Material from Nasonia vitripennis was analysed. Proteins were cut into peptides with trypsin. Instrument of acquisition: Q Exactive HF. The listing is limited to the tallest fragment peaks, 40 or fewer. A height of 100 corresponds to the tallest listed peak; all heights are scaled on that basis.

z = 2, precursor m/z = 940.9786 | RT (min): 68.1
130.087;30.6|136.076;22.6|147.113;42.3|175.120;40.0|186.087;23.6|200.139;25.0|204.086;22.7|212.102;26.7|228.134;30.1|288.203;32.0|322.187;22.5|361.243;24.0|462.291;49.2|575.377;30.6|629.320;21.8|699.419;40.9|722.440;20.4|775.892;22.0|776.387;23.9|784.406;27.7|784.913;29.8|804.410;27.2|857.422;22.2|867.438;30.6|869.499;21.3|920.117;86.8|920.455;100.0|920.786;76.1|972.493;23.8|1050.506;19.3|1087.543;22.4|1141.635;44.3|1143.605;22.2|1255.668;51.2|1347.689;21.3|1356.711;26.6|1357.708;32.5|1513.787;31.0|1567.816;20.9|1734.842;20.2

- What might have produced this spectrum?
  ANAGPNTNGSQFFITTIK (prob. 99%)

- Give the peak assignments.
  1255.668 y_11 | 462.291 y_4 | 1141.635 y_10 | 147.113 y_1 | 1357.708 y_12 M+1 | 130.087 y_1-NH3 | 575.377 y_5 | 784.913 y_14++ M+1 | 784.406 y_14++ | 804.410 y_15-NH3++ | 1356.711 y_12 | 361.243 y_3 | 776.387 y_14-NH3++ M+1 | 186.087 b_2 | 775.892 y_14-NH3++ | 869.499 y_7 | 1567.816 y_14 | 722.440 y_6 | 1734.842 b_17

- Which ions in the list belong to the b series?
  b2 and b17.

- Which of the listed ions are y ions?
  y1, y3, y4, y5, y6, y7, y10, y11, y12 and y14.

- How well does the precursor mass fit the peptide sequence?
  A theoretical m/z of 940.9787 puts the error at -0.1 ppm.